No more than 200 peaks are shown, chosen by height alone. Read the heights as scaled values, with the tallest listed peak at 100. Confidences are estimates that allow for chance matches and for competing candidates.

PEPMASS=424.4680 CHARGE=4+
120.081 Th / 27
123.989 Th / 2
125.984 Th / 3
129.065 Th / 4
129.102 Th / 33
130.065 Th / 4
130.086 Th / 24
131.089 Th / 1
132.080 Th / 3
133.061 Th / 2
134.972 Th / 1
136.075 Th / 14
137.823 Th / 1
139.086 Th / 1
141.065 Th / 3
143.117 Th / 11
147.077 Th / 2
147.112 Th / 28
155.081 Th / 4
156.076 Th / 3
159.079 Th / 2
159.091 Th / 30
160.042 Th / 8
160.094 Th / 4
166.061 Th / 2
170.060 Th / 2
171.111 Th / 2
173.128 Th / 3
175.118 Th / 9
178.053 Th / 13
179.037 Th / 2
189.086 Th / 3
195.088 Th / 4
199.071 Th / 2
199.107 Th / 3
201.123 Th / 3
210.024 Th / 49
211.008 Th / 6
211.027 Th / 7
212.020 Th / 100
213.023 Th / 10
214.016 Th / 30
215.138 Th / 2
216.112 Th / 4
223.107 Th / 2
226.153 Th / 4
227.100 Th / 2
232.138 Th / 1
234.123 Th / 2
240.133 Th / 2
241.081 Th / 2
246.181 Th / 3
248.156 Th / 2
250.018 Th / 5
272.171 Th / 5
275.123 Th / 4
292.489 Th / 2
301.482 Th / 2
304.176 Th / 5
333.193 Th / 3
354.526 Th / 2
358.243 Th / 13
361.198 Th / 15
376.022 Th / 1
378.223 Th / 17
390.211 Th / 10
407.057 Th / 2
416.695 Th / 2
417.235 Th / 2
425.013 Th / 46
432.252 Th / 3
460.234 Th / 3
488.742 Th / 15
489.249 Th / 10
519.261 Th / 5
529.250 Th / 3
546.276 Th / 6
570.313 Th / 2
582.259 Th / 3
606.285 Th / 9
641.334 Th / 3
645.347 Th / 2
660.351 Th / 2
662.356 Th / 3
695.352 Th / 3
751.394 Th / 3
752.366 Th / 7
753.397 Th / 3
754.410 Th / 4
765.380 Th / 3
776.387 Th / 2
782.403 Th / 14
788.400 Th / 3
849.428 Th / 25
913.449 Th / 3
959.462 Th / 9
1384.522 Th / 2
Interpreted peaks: 147.112 y1, 333.193 y2, 390.211 y3, 519.261 y4, 606.285 y5, 776.387 y7, 913.449 y8, 304.176 b2, 361.198 b3, 546.276 b5, 645.347 b6, 782.403 b7, 460.234 b8²⁺, 488.742 b9²⁺, 129.102 y1-H2O, 130.086 y1-NH3, 529.250 b5-NH3, 765.380 b7-NH3, 959.462 b9-NH3, 754.410 a7, 120.081 imm(F), 159.091 imm(W), 131.089 y1-NH3 iso1, 160.094 imm(W) iso1
Top hit: RFGQGVHHGLSEGWK
Match probability: 0.99
Not ruled out: n/a
Modifications: none
Elemental formula: C76H111N25O20
Monoisotopic mass: 1693.8437 Da
Precursor mass error: -0.5 ppm
Cleavages seen: 12 of 14
Protein match: Suprabasin (SBSN, Q6UWP8)
Species: Homo sapiens
Peptide ends: one end was not made by the enzyme
Stretches of unproven order: R1-F2, Q4-G5

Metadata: The biological source of the sample is Homo sapiens. Recorded for this sample: material: eccrine sweat; clinical group: healthy. Digest: trypsin. These spectra were measured on Q Exactive Plus. Charge deconvolution was applied to those fragments whose charge was readable.